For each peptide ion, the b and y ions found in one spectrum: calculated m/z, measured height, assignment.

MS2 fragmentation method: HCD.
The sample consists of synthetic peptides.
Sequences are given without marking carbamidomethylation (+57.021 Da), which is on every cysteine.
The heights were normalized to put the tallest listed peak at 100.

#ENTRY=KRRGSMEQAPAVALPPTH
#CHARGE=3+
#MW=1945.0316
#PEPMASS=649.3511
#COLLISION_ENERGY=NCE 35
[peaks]
156.0768(100) y1
226.1186(1) y4++
257.1244(3) y2
354.1772(9) y3
423.2242(4) b7++
441.3045(1) b3
451.2299(28) y4
487.2534(4) b8++
522.7720(4) b9++
564.3140(1) y5
571.2984(2) b10++
606.8170(11) b11++
656.3511(18) b12++
691.8697(38) b13++
734.4196(19) y7
748.4117(26) b14++
796.9381(4) b15++
845.4410(2) b7
845.4645(2) b16++
895.9883(1) b17++
1141.5895(2) b10
//

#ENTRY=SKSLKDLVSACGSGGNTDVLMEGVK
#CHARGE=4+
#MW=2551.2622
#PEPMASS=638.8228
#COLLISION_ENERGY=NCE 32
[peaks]
147.1128(18) y1
216.1343(17) b2
246.1812(4) y2
303.1663(4) b3
303.2027(26) y3
338.6885(3) y6++
386.7318(4) b7++
388.2227(3) y7++
397.2130(3) b11+++
416.2504(8) b4
432.2453(24) y4
436.2660(9) b8++
496.2601(3) y9++
515.3006(4) b10++
521.2595(4) b16+++
544.3453(5) b5
554.9420(3) b17+++
563.2858(71) y5
593.2844(2) b18+++
595.3159(5) b11++
623.8267(3) b12++
659.3723(5) b6
667.3427(2) b13++
676.3698(100) y6
695.8534(5) b14++
724.3641(11) b15++
772.4564(7) b7
775.4382(43) y7
781.3856(19) b16++
831.9094(3) b17++
871.5247(22) b8
889.4229(21) b18++
890.4652(36) y8
890.9138(7) y18++
958.5568(9) b9
991.5129(9) y9
1029.5939(7) b10
1189.6245(5) b11
1333.6780(2) b13
//

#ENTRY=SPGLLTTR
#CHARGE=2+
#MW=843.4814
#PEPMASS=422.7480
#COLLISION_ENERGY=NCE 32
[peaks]
175.1190(12) y1
185.0921(18) b2
242.1135(25) b3
245.6528(1) y4++
276.1666(4) y2
355.1976(5) b4
377.2143(27) y3
379.2320(43) y7++
468.2816(1) b5
490.2984(56) y4
603.3824(23) y5
660.4039(100) y6
670.3770(2) b7
757.4567(6) y7
//

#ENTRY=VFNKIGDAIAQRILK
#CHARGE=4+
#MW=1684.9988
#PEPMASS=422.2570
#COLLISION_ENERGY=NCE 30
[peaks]
147.1128(38) y1
247.1441(10) b2
260.1969(17) y2
329.2239(2) y5++
361.1870(3) b3
364.7425(22) y6++
373.2809(3) y3
421.2845(16) y7++
442.6136(10) y12+++
456.8031(31) y8++
480.6279(35) y13+++
514.3166(10) y9++
529.3820(11) y4
529.6508(50) y14+++
542.8273(86) y10++
599.3693(94) y11++
657.4406(35) y5
663.4168(52) y12++
720.4383(16) y13++
728.4777(100) y6
841.5618(14) y7
912.5989(9) y8
1084.6473(13) y10
1197.7313(5) y11
//

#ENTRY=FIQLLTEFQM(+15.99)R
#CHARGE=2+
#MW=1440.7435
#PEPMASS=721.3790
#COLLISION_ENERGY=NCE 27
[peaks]
175.1190(5) y1
261.1598(23) b2
322.1544(6) y2
389.2183(78) b3
414.1895(3) y6++
450.2129(12) y3
470.7315(2) y7++
502.3024(39) b4
591.3028(13) y9++
597.2814(27) y4
615.3865(10) b5
647.8448(1) y10++
716.4341(4) b6
726.3239(33) y5
827.3716(100) y6
845.4767(2) b7
940.4557(64) y7
992.5452(1) b8
1053.5398(42) y8
1181.5983(23) y9
//

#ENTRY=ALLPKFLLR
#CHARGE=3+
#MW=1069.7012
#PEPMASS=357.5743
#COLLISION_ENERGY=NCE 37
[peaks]
175.1190(32) y1
185.1284(13) b2
288.2030(10) y2
338.7289(4) y5++
387.2552(13) y6++
401.2871(22) y3
548.3555(100) y4
676.4504(62) y5
773.5032(31) y6
//

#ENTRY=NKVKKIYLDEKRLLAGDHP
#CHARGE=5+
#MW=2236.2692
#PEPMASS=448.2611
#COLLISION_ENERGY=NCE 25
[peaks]
116.0706(20) y1
243.1452(8) b2
299.7054(5) b5++
336.1979(5) y9+++
342.2136(9) b3
356.2474(3) b6++
379.2121(100) y10+++
417.5544(4) y11+++
470.3085(4) b4
509.6036(25) y13+++
547.2983(19) y14+++
551.8346(39) b9++
589.9966(9) y15+++
625.8280(5) y11++
632.6949(4) y16+++
662.3896(6) b17+++
682.3701(5) y12++
//

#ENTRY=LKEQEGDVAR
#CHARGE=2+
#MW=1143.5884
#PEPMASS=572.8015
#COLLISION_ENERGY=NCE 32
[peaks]
175.1190(6) y1
242.1863(23) b2
246.1561(3) y2
345.2245(16) y3
371.2289(14) b3
387.6907(1) y7++
452.2120(1) y8++
460.2514(2) y4
516.2595(58) y9++
517.2729(21) y5
628.3301(3) b5
646.3155(19) y6
774.3741(31) y7
800.3785(3) b7
899.4469(1) b8
903.4166(100) y8
970.4840(1) b9
1031.5116(3) y9
//

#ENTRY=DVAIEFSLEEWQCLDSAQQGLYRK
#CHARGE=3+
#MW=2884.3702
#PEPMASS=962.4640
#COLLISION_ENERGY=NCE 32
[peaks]
147.1128(7) y1
215.1026(83) b2
286.1397(100) b3
303.2139(7) y2
399.2238(34) b4
636.3828(11) y5
764.4413(12) y6
876.9279(15) y14++
941.4492(29) y15++
1005.9705(28) y16++
1050.5691(48) y9
1062.5126(32) y17++
1106.0286(39) y18++
1165.5961(33) y10
1179.5627(62) y19++
1244.0841(52) y20++
1278.6801(16) y11
1438.7107(42) y12
//

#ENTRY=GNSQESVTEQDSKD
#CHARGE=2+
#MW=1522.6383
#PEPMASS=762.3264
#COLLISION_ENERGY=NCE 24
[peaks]
172.0717(16) b2
349.1718(22) y3
516.2049(16) b5
592.2573(17) y5
633.2782(13) y11++
676.7943(26) y12++
702.3053(12) b7
721.2999(23) y6
822.3476(100) y7
921.4160(26) y8
932.3956(14) b9
1008.4480(43) y9
1137.4906(39) y10
//